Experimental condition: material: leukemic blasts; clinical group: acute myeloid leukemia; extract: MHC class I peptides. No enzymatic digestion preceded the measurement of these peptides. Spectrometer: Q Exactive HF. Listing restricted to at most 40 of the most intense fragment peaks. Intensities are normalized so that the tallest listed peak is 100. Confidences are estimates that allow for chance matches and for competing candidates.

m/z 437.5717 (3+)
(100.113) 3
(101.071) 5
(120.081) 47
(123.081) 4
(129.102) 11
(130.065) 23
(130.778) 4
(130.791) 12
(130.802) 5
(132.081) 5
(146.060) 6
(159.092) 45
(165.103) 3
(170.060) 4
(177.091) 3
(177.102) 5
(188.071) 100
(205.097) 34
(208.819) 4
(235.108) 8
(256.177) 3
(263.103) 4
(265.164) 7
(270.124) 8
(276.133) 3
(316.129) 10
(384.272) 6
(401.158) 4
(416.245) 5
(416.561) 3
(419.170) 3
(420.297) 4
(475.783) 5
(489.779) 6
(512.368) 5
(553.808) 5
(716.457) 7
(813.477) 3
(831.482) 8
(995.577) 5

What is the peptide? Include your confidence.
- RVKKGFDFQW (99%)

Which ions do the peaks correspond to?
101.071 imm(Q), 120.081 b2-NH3²⁺, 159.092 imm(W), 205.097 y1, 235.108 internal-FD-CO, 256.177 b2, 263.103 internal-FD, 276.133 internal-FQ, 316.129 y2-NH3, 384.272 b3, 416.245 b7²⁺, 489.779 b8²⁺, 512.368 b4, 553.808 b9²⁺, 716.457 b6, 813.477 b7-H2O, 831.482 b7

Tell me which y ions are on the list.
y1.

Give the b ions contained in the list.
b2, b3, b4, b6, b7, b8 and b9.

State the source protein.
Regulator of nonsense transcripts 1 (UPF1, Q92900), residues 741 to 750.